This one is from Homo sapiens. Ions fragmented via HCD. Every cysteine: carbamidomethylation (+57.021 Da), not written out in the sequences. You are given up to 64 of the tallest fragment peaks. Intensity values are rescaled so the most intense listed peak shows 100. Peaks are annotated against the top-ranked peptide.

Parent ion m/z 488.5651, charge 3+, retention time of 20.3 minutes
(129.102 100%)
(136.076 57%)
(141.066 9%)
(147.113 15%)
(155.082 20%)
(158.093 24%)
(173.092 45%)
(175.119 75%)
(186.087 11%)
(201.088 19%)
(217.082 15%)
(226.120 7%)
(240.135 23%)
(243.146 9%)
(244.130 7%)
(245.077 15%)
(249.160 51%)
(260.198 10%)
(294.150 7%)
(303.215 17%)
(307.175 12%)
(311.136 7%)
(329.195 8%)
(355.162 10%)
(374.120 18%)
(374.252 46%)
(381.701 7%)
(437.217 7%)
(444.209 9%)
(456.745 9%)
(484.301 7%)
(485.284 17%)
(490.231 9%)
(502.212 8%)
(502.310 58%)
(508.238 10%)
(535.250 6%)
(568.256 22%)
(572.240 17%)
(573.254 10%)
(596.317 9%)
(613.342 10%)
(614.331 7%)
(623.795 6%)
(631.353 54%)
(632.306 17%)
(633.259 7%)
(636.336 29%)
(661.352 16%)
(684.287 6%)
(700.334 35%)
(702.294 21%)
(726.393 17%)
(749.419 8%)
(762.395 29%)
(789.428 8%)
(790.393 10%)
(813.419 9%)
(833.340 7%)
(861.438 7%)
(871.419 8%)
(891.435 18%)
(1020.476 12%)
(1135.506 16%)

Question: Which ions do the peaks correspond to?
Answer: y1-NH3 = 158.09; a2 = 173.09; y1 = 175.12; b2 = 201.09; int(DE-CO) = 217.08; y4-NH3^2+ = 243.15; int(KD) = 244.13; int(DE) = 245.08; y2 = 303.22; y5-H2O^2+ = 307.18; int(DEE) = 374.12; y3 = 374.25; y6^2+ = 381.70; y7-H2O^2+ = 437.22; b4 = 444.21; y4-H2O = 484.30; y4-NH3 = 485.28; int(EKDE) = 502.21; y4 = 502.31; y9^2+ = 568.26; b10-H2O^2+ = 572.24; b5 = 573.25; y5-H2O = 613.34; y5-NH3 = 614.33; y10-NH3^2+ = 623.80; y5 = 631.35; y10^2+ = 632.31; b6-H2O = 684.29; b6 = 702.29; y6 = 762.40; b7 = 833.34; y7 = 891.44; y8 = 1020.48; y9 = 1135.51

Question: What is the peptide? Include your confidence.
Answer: AEKDEEMEQAKR
Match probability: 0.99